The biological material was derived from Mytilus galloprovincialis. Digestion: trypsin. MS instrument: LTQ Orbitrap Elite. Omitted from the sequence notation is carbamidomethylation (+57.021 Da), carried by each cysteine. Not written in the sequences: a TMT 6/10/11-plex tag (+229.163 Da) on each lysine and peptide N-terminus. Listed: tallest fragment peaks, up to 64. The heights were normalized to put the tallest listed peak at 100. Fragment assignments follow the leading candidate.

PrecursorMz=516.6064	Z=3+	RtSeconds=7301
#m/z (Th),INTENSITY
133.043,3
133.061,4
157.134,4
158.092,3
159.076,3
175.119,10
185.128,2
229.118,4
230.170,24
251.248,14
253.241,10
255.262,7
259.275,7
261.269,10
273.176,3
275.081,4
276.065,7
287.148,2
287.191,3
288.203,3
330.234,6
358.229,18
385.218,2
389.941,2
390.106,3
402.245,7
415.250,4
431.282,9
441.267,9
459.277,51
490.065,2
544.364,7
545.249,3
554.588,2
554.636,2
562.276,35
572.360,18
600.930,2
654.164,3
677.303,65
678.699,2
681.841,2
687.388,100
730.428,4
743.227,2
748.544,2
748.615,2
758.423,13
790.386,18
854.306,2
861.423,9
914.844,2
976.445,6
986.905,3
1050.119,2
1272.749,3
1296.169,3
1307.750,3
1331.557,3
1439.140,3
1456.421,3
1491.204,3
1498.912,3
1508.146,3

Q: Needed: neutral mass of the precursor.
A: Neutral mass = 3 × (m/z − 1.00728) = 1546.797 Da.

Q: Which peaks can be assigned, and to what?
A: b5+ 687.388, y5+ 677.303, b3+ 459.277, y4+ 562.276, whole tag 230.170, y6+ 790.386, b4+ 572.360, b2+ 358.229, b6+ 758.423, y1+ 175.119, a3+ 431.282, y7+ 861.423, b3-H2O+ 441.267, int. DC 276.065, a4+ 544.364, y3+ 402.245, a2+ 330.234, y8+ 976.445, a6+ 730.428, int. CN 275.081, int. AL-CO 157.134, int. LD 229.118, b1+ 287.191, y4-NH3+ 545.249, C(cam) immonium 133.043, y2+ 288.203, int. DCN 390.106, y1-NH3+ 158.092, y3-NH3+ 385.218, int. AL 185.128

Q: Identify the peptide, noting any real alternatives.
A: GATLDALDCNLR
Confidence: 99%

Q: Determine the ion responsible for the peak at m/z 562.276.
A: The peak at m/z 562.276 is the ion y4+, which here means the last 4 residues (CNLR), charge 1+.